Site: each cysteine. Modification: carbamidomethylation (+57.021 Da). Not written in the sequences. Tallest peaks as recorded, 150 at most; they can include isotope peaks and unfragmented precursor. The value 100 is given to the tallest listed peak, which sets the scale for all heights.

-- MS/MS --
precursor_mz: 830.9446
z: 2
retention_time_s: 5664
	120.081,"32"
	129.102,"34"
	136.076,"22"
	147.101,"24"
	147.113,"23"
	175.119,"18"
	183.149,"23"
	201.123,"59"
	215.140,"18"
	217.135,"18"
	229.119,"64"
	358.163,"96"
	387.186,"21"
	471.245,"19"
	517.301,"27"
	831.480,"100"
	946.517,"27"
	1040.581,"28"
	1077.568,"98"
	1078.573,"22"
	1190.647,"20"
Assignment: VEELIMSTLQGLAEK (firm)
PTMs: none; Molecular formula: C72H125N17O25S; Mass error: -0.4 ppm; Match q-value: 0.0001; Source protein: Peptidase M16C associated domain-containing protein (A0A3Q7ESN3); Position in protein: 453-467; Residues whose order the peaks leave open: V1-E2, S7-Q10, G11-E14
Peaks accounted for: 129.102 = y1-H2O | 147.113 = y1 | 201.123 = a2 | 215.140 = internal-TL | 229.119 = b2 | 358.163 = b3 | 471.245 = b4 | 517.301 = y5 | 946.517 = y9 | 1077.568 = y10 | 1078.573 = y10 M+1 | 1190.647 = y11

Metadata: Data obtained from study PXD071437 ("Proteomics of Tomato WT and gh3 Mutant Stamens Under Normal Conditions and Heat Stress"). This one is from Solanum lycopersicum. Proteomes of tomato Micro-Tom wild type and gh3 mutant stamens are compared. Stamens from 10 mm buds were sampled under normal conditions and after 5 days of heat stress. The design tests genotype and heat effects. The sample: strain: Micro-Tom; material: stamens from 10 mm floral buds. Protein cleavage by trypsin. Instrument | Q Exactive.